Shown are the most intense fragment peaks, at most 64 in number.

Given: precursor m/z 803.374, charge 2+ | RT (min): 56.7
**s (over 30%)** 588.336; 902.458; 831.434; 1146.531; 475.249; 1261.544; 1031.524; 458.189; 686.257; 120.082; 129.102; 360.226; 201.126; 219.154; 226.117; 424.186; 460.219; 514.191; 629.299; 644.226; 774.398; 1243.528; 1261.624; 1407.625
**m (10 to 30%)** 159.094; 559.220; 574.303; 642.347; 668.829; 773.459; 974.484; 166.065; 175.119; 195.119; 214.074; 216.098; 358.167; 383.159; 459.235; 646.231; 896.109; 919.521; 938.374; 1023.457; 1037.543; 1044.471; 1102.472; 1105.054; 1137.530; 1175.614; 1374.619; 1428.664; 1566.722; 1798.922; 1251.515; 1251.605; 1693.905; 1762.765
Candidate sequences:
1) GSSLDDEAGWLDVNK (firm)
Molecular formula: C68H104N18O27
Stretches of unproven order: G1-L4, G9-W10, V13-K15
Assigned peaks:
m/z 129.102: y1-18
m/z 159.094: Imm-W
m/z 360.226: y3
m/z 475.249: y4
m/z 588.336: y5
m/z 686.257: b7-18
m/z 831.434: y7
m/z 902.458: y8
m/z 1031.524: y9
m/z 1146.531: y10
m/z 1261.544: y11

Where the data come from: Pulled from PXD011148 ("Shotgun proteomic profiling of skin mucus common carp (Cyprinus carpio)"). Source species: Cyprinus carpio. Conditions of this sample: material: skin mucus; treatment: Ichthyophthirius multifiliis exposure by cohabitation; time: 1 day post-exposure; group: exposed 1 day. Enzyme: trypsin. The instrument in this experiment was TripleTOF 5600.